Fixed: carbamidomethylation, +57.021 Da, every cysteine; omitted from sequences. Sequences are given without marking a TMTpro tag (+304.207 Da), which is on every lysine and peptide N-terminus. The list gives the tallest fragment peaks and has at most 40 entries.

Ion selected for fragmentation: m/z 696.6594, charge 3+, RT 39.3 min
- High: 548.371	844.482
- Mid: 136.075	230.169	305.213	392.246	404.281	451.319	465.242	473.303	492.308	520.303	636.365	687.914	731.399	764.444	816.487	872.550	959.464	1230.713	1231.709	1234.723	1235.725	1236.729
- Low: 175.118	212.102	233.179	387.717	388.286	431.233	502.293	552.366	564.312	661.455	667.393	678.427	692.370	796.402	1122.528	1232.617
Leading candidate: VCQNCYYNLQHER [probable]
Modifications: only the fixed ones
Monoisotopic mass: 2086.9638 Da
Mass error: -3.5 ppm
Share of listed intensity explained: 13%
Bonds covered: 7 of 12
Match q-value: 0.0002
Protein: WD repeat and FYVE domain-containing protein 3 (WDFY3, Q8IZQ1)
Protein positions: 3505-3517
Protein's organism: Homo sapiens
Measured neutral mass: 2086.956 Da
Fragment assignments:
  175.118 y1
  796.402 y6
  959.464 y7
  1122.528 y8
  404.281 b1
  564.312 b2
  692.370 b3
  136.075 imm. Y
  305.213 cleaved tag

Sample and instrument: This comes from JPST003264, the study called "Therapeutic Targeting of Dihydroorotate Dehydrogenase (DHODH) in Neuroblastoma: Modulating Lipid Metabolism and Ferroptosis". Taxon: Homo sapiens. Recorded for this sample: strain: SK-N-BE(2)C; material: cells; medium: DMEM with 10% fetal bovine serum; mixed conditions: Regorafenib vs DMSO vehicle, DHODH shRNA knockdown vs LacZ control; fraction: fraction 7. enzyme=trypsin. MS/MS on Orbitrap Fusion Lumos, fragmentation by HCD.